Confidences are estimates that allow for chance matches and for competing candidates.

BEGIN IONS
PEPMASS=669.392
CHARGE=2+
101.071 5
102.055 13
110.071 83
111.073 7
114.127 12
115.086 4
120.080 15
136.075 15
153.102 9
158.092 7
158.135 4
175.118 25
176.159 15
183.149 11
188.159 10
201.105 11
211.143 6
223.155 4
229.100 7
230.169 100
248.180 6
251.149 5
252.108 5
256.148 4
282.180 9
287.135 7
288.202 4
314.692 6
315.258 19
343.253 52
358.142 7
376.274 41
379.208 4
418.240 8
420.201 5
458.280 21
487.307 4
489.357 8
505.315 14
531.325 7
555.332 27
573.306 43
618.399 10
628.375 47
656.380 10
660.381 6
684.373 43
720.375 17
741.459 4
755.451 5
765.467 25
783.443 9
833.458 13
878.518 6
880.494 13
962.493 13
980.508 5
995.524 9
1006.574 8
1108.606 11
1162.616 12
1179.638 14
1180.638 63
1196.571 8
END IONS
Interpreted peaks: 376.27 (y1), 505.32 (y2), 618.40 (y3), 765.47 (y4), 880.49 (y5), 995.52 (y6), 343.25 (b1), 458.28 (b2), 573.31 (b3), 720.38 (b4), 833.46 (b5), 962.49 (b6), 487.31 (y2-H2O), 315.26 (a1), 660.38 (parent-H2O^2), 102.06 (immonium E), 120.08 (immonium F), 230.17 (cleaved tag)
Ranked matches:
1) (tmt)-LDDFIEK(tmt) | 0.99
PTMs: a TMT 6/10/11-plex tag on the N-terminus and a TMT 6/10/11-plex tag on K7
Theoretical neutral mass: 1336.7644 Da
Intensity explained: 42%
Cleavages seen: 6 of 6
Species: Nematostella vectensis
Order not fixed by the main ion series: none

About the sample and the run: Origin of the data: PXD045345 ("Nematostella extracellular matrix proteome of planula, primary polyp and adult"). Sample from Nematostella vectensis. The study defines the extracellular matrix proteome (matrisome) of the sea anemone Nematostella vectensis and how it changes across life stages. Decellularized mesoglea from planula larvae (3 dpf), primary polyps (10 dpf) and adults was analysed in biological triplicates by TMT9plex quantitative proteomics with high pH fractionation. Experimental condition: material: decellularized mesoglea (extracellular matrix). Proteolysis was carried out with trypsin. Measurements were performed with Q Exactive as the instrument.